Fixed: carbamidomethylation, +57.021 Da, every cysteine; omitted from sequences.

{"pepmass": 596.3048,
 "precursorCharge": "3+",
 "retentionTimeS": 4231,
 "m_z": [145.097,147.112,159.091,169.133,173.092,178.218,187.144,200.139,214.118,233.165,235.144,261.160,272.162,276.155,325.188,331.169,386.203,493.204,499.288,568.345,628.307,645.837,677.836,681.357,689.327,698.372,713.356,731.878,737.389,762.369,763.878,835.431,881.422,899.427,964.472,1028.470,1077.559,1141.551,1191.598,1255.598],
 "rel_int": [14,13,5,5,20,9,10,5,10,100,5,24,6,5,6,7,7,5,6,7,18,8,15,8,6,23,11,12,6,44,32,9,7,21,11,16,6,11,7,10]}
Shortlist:
1. FLTAVNLEHPEM(+15.99)LEK: 0.99
Modified residues: oxidation on M12 | Elemental formula: C80H127N19O25S | Theoretical neutral mass: 1785.8971 Da | Intensity explained: 86% | Bond coverage: 10 of 14 | Source protein: Glutathione S-transferase kappa 1 (GSTK1, Q9Y2Q3) | Protein's organism: Homo sapiens | Stretches of unproven order: F1-L2, P10-L13
Peak annotations:
145.097 → internal TA-CO
147.112 → y1+
173.092 → internal TA
214.118 → internal VN
233.165 → a2+
261.160 → b2+
272.162 → internal TAV
276.155 → y2+
386.203 → internal TAVN
493.204 → internal EHPE
628.307 → y10++
645.837 → y11-CH4SO++
677.836 → y11++
681.357 → y12-CH4SO++
698.372 → y6-CH4SO+
713.356 → y12++
731.878 → y13-CH4SO++
762.369 → y6+
763.878 → y13++
835.431 → y7-CH4SO+
881.422 → y7-H2O+
899.427 → y7+
964.472 → y8-CH4SO+
1028.470 → y8+
1077.559 → y9-CH4SO+
1141.551 → y9+
1191.598 → y10-CH4SO+
1255.598 → y10+

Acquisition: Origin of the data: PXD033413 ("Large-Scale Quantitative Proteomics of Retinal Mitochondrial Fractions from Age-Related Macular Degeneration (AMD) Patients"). The analysed material came from Homo sapiens. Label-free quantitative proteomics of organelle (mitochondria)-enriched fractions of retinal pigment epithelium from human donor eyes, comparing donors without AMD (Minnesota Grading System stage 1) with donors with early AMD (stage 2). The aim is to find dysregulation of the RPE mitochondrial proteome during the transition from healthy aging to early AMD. Sample conditions: material: retinal pigment epithelium, organelle-enriched fraction; clinical group: no AMD (Minnesota Grading System stage 1). Proteins were proteolysed with trypsin. Recorded on Orbitrap Fusion Lumos.